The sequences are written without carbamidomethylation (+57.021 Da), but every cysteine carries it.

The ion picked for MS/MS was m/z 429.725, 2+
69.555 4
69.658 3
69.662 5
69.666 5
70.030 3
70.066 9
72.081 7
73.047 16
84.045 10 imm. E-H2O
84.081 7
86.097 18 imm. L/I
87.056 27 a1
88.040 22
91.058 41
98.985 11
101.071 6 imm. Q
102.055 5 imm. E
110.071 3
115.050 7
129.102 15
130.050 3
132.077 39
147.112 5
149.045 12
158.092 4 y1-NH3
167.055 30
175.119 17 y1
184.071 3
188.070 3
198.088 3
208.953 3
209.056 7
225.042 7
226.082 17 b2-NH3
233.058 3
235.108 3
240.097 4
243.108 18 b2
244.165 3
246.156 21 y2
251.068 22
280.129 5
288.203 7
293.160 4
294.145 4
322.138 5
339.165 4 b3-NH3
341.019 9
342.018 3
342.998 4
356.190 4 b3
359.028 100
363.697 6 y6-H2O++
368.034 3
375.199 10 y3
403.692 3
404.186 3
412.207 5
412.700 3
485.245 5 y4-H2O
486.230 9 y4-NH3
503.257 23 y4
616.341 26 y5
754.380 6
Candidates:
1. NQLQEAR 0.99
Modifications: none
Calculated monoisotopic mass: 857.4355 Da
Explained intensity: 33%
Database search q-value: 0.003
Stretches of unproven order: N1-Q2

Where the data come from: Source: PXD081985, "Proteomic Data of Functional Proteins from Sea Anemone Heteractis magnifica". Proteins of the sea anemone Heteractis magnifica tentacle and column were profiled by integrating transcriptome and shotgun proteomics to catalogue venom and functional protein families. This deposit holds tissue proteome runs; the tissues were compared descriptively. Recorded for this sample: organism: Heteractis magnifica; material: tentacle tissue. Enzyme used for proteolysis: trypsin. Acquisition details: instrument Q Exactive, fragmentation HCD.